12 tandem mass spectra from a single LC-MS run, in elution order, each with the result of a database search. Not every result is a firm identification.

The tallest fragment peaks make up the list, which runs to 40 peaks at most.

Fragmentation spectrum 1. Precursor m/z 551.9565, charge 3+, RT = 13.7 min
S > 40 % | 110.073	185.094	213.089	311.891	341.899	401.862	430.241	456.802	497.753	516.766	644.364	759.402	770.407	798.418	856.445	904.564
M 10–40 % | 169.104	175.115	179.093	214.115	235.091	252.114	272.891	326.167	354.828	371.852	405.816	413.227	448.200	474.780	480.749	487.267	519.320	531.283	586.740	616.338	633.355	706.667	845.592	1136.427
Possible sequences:
- NHGRPVHPDITPASR	0.90
Elemental formula: C70H112N26O21 | Theoretical neutral mass: 1652.8495 Da | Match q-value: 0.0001 | Protein match: Malto-oligosyltrehalose trehalohydrolase (Cgl2125, Q8NNR1)
Peak labels: 110.073 immonium H; 175.115 y1; 326.167 int PDI; 430.241 y4; 448.200 b4-NH3; 531.283 y5; 644.364 y6; 759.402 y7; 770.407 y14++; 798.418 b7; 856.445 y8

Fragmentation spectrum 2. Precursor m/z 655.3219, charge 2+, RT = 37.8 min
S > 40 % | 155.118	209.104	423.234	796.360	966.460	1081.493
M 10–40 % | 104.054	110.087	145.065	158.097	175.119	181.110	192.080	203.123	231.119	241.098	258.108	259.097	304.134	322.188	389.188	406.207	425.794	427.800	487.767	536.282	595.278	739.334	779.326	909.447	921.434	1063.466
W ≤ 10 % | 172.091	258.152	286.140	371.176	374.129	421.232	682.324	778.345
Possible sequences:
- AHIVDVDGNIQE	0.90
Elemental formula: C55H88N16O21 | Theoretical neutral mass: 1308.6310 Da | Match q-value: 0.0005 | Protein match: Starvation-inducible DNA-binding protein (Cgl2999, Q8NLE3)
Peak labels: 181.110 a2; 209.104 b2; 258.108 y2-H2O; 259.097 y2-NH3; 322.188 b3; 536.282 b5; 921.434 b9

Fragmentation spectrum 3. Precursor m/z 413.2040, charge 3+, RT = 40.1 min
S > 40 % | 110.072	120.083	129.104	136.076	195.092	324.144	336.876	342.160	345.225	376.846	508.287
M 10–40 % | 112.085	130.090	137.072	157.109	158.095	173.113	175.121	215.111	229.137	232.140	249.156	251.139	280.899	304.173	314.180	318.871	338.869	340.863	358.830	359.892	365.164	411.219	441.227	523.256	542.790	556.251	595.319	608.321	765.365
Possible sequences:
- HGFVDSSYLGR	0.99
Elemental formula: C55H80N16O17 | Theoretical neutral mass: 1236.5887 Da | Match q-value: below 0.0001 | Protein match: Biotin synthase auxiliary protein (Cgl0073, Q8NU67)
Peak labels: 110.072 immonium H; 120.083 immonium F; 136.076 immonium Y; 157.109 y1-H2O; 158.095 y1-NH3; 173.113 y3++; 175.121 y1; 215.111 y2-NH3; 232.140 y2; 324.144 b3-H2O; 342.160 b3; 345.225 y3; 441.227 b4; 508.287 y4; 556.251 b5; 595.319 y5

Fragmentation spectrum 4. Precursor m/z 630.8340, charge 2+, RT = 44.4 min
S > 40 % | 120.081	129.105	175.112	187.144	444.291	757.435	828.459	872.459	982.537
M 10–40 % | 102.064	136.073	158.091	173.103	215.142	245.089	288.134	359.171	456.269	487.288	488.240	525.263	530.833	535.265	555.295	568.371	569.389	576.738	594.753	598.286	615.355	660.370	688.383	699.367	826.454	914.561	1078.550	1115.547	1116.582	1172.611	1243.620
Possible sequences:
- TIAM(+15.99)APTDGLVR	0.99
Elemental formula: C53H93N15O18S | Theoretical neutral mass: 1259.6544 Da | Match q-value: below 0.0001 | Protein match: ATP synthase subunit beta (atpD, P42464)
Peak labels: 158.091 y1-NH3; 187.144 a2; 215.142 b2; 444.291 y4; 488.240 y9++; 660.370 y6; 757.435 y7; 828.459 y8; 982.537 y10-CH4SO

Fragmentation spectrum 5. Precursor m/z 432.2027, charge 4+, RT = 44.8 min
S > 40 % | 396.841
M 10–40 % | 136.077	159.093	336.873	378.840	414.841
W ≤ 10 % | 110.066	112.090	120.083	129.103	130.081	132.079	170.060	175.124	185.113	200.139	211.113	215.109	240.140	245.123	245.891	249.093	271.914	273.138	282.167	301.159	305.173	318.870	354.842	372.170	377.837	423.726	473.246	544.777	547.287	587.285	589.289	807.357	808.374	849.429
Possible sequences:
- KATVSDWMEMEKDR	0.60
Peak labels: 159.093 immonium W; 200.139 b2; 547.287 y4; 807.357 y6

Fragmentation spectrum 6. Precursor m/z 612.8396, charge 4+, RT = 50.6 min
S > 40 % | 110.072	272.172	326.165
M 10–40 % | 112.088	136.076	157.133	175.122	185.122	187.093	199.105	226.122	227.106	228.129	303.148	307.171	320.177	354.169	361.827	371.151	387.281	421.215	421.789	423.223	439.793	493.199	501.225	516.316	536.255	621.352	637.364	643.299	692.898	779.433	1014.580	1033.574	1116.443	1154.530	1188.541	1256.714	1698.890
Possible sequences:
- YRESIILRPQQISNHPEVIR	0.90
Elemental formula: C108H178N34O31 | Theoretical neutral mass: 2447.3397 Da | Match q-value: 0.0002 | Protein match: Acetyl-CoA hydrolase (Cgl2569, Q8NMK4)
Peak labels: 110.072 immonium H; 112.088 immonium R-NH3; 136.076 immonium Y; 175.122 y1; 303.148 b2-NH3; 320.177 b2; 387.281 y3; 516.316 y4; 536.255 b4; 692.898 b11++; 1014.580 b8-NH3

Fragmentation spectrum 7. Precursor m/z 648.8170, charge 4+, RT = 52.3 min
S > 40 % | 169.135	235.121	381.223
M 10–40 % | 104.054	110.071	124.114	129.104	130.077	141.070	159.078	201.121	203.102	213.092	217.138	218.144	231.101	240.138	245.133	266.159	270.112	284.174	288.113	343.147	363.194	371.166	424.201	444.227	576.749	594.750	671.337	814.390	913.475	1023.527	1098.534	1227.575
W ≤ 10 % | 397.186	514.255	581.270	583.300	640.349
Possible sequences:
- LMAGTETVTEGFKEGQVGSSAMPHK	0.90
Elemental formula: C110H178N30O38S2 | Theoretical neutral mass: 2591.2360 Da | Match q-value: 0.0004 | Protein match: Adenylosuccinate lyase (Cgl2598, Q8NMH5)
Peak labels: 104.054 immonium M; 110.071 immonium H; 217.138 a2; 245.133 b2; 266.159 y2-H2O; 284.174 y2; 381.223 y3; 583.300 y5; 814.390 y8; 1098.534 y11; 1227.575 y12

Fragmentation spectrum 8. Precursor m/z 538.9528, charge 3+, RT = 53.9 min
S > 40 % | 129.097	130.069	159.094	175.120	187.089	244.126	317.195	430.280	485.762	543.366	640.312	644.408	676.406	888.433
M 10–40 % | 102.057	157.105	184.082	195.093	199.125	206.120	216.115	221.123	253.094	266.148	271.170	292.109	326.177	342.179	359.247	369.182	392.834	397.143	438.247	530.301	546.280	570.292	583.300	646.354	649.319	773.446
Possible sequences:
- GSPTSLNGQETLAAIR	0.90
Elemental formula: C67H115N21O25 | Theoretical neutral mass: 1613.8373 Da | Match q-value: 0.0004 | Protein match: Predicted permease (Cgl2801, Q8NLY5)
Peak labels: 102.057 immonium E; 175.120 y1; 359.247 y3; 430.280 y4; 543.366 y5; 644.408 y6; 773.446 y7

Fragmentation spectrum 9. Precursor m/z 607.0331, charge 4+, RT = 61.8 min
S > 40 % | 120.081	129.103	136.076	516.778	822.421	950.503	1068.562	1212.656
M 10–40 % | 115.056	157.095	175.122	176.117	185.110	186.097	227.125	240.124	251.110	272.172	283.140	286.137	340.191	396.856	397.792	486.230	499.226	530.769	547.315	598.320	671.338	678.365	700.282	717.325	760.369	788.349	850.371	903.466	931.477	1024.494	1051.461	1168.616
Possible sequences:
- SNTEREAFDYFDKGSMATISR	0.90
Elemental formula: C103H157N29O37S | Theoretical neutral mass: 2424.1016 Da | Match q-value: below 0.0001 | Protein match: NADH:ubiquinone reductase (non-electrogenic) (Cgl1465, Q79VG1)
Peak labels: 120.081 immonium F; 136.076 immonium Y; 175.122 y1; 547.315 y5; 678.365 y6; 700.282 b6-NH3; 717.325 b6; 788.349 b7; 822.421 y8; 950.503 y9

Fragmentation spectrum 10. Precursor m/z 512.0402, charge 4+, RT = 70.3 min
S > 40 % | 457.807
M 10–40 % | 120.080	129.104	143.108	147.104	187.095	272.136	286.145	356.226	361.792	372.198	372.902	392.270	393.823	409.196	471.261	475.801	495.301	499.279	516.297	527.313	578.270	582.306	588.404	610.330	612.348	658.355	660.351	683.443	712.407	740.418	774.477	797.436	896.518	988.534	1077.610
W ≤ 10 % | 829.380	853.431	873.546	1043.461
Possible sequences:
- IDRLNQLGFDVGELKVTK	0.90
Elemental formula: C91H153N25O28 | Theoretical neutral mass: 2044.1317 Da | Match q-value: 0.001 | Protein match: DUF4032 domain-containing protein (Cgl2462, Q8NMV2)
Peak labels: 120.080 immonium F; 129.104 y1-H2O; 588.404 y5; 612.348 b5; 740.418 b6; 774.477 y7; 873.546 y8

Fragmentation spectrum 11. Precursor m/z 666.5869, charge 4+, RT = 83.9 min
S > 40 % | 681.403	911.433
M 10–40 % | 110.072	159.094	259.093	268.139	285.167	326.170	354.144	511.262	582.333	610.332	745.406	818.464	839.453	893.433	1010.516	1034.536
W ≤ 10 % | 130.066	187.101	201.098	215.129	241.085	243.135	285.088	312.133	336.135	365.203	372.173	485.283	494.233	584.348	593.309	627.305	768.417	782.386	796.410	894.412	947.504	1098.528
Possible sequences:
- QRPEVWDVLEEAISEHPVM(+15.99)LNR	0.90
Elemental formula: C116H183N33O37S | Theoretical neutral mass: 2662.3173 Da | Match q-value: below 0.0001 | Protein match: DNA-directed RNA polymerase subunit beta' (rpoC, Q8NT25)
Peak labels: 110.072 immonium H; 159.094 immonium W; 243.135 int LE; 259.093 int EE; 268.139 b2-NH3; 285.167 b2; 326.170 int PEV; 485.283 y4-CH4SO; 494.233 b4-NH3; 511.262 b4; 582.333 a5; 584.348 y5-CH4SO; 593.309 b5-NH3; 610.332 b5; 681.403 y6-CH4SO; 745.406 y6; 768.417 a6; 796.410 b6; 818.464 y7-CH4SO; 893.433 b7-H2O; 894.412 b7-NH3; 911.433 b7; 947.504 y8-CH4SO; 1010.516 b8; 1034.536 y9-CH4SO; 1098.528 y9

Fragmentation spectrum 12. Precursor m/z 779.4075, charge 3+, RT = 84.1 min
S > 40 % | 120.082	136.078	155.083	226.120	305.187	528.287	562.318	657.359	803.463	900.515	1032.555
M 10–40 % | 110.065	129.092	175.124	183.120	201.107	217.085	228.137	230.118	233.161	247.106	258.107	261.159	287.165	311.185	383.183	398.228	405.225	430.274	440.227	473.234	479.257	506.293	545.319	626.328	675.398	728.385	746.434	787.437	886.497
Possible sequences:
- AEGLNLFLQYTDAPGALGTVGTK	0.90
Elemental formula: C105H166N26O34 | Theoretical neutral mass: 2335.2060 Da | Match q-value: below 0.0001 | Protein match: D-3-phosphoglycerate dehydrogenase (Cgl1284, Q8NQY7)
Peak labels: 120.082 immonium F; 136.078 immonium Y; 226.120 int APG; 230.118 a3; 258.107 b3; 305.187 y3; 562.318 y6; 675.398 y7; 746.434 y8; 803.463 y9; 900.515 y10

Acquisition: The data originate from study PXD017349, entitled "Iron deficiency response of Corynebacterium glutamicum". Origin (species): Corynebacterium glutamicum ATCC 13032. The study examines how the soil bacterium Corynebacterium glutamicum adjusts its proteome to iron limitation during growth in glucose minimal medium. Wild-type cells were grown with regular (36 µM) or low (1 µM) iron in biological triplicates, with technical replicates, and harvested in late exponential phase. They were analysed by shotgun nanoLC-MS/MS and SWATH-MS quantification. Recorded for this sample: strain: ATCC 13032; genotype: wild type; material: cells; medium: glucose minimal medium; time: late exponential phase; treatment: regular iron; dose: 36 µM iron. The proteins were cleaved with trypsin. The instrument used was TripleTOF 6600.